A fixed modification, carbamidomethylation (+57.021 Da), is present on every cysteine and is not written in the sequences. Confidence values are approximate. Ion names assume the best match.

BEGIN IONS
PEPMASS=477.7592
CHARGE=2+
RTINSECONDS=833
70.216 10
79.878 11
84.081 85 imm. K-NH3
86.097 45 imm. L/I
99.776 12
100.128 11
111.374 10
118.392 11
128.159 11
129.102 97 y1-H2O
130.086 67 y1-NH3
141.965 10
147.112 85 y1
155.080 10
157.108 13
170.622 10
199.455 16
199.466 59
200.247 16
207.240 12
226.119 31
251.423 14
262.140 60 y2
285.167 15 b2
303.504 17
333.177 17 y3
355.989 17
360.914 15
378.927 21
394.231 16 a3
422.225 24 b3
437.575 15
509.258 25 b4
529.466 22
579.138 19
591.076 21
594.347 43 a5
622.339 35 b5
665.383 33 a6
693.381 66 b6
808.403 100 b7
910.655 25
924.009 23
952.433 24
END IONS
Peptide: RQHSLADK (0.99)
Modifications: none
Chemical formula: C39H67N15O13
Theoretical neutral mass: 953.5043 Da
Intensity explained: 63%
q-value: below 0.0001
From protein: Putative aquaporin-3 (G4V740)
Position in protein: 14-21
Protein's organism: Schistosoma mansoni
Neutral mass: 953.504 Da
Residues whose order the peaks leave open: R1-Q2

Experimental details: Origin (species): Schistosoma mansoni. Sample details: material: esophageal fragment; time: adult, 45 days after mouse infection. Cleaved with trypsin.